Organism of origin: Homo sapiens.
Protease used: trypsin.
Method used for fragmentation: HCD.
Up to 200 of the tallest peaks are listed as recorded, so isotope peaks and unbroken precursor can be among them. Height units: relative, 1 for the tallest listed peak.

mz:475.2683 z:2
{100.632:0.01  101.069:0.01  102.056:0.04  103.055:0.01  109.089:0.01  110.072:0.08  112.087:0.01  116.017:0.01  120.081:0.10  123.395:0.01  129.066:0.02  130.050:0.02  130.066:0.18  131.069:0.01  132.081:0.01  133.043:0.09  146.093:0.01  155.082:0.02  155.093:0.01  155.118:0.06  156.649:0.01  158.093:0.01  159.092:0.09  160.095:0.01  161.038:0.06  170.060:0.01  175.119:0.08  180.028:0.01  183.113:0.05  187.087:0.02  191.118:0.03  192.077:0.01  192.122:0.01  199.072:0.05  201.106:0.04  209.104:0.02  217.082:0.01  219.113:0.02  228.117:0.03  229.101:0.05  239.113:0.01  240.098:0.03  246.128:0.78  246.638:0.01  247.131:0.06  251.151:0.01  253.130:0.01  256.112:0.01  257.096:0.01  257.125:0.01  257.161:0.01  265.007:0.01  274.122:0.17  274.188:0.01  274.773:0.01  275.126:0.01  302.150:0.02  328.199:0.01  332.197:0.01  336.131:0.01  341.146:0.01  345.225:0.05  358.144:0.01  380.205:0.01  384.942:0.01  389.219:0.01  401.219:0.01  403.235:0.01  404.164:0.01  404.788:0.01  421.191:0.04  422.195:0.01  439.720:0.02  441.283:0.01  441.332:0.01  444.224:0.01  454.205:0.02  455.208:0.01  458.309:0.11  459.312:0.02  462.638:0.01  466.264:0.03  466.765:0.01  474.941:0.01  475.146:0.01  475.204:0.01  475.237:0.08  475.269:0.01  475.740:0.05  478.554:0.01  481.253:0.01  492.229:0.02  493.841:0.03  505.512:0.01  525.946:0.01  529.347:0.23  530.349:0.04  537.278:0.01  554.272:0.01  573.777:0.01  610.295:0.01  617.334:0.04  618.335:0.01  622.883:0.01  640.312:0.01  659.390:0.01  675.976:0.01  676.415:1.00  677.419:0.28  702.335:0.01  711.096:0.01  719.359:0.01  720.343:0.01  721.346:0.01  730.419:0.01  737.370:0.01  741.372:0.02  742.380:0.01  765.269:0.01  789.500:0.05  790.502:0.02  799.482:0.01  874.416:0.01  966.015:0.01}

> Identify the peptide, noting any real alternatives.
C(+57.02)IFALAVR (confident, 99%)

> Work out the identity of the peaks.
112.087: immonium R-NH3
120.081: immonium F
133.043: a1+
158.093: y1-NH3+
175.119: y1+
191.118: FA-CO internal
192.122: FA-CO internal isotope
219.113: FA internal
246.128: a2+
247.131: a2+ isotope
256.112: b2-H2O+
257.161: y2-NH3+
274.122: b2+
274.188: y2+
275.126: b2+ isotope
328.199: y3-NH3+
332.197: IFA internal
345.225: y3+
403.235: FALA internal
421.191: b3+
422.195: b3+ isotope
441.283: y4-NH3+
458.309: y4+
459.312: y4+ isotope
466.264: prec-H2O++
466.765: prec-H2O++ isotope
475.269: prec++
492.229: b4+
529.347: y5+
530.349: y5+ isotope
659.390: y6-NH3+
676.415: y6+
677.419: y6+ isotope
789.500: y7+
790.502: y7+ isotope